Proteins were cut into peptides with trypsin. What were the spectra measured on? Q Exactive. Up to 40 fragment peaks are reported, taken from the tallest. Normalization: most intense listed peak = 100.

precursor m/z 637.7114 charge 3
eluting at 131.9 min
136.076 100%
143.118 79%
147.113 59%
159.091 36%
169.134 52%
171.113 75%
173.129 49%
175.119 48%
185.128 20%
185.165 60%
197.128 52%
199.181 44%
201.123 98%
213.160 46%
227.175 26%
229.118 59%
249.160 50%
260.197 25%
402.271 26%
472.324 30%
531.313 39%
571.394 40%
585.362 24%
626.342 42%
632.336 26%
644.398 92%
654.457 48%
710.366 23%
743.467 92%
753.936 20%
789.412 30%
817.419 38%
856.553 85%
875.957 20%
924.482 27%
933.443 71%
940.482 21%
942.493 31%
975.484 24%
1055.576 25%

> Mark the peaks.
y1 147.11, y2 260.20, y4 402.27, y5 531.31, y6 644.40, y7 743.47, y8 856.55, b2 213.16, b9 942.49, b10 1055.58, b9-H2O 924.48, a2 185.17

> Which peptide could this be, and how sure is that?
VLKEQAADSILVLEAALK (confidence 99%)

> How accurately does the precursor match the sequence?
That is an error of +1.9 ppm, since the calculated m/z is 637.7102.

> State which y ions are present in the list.
y1, y2, y4, y5, y6, y7 and y8.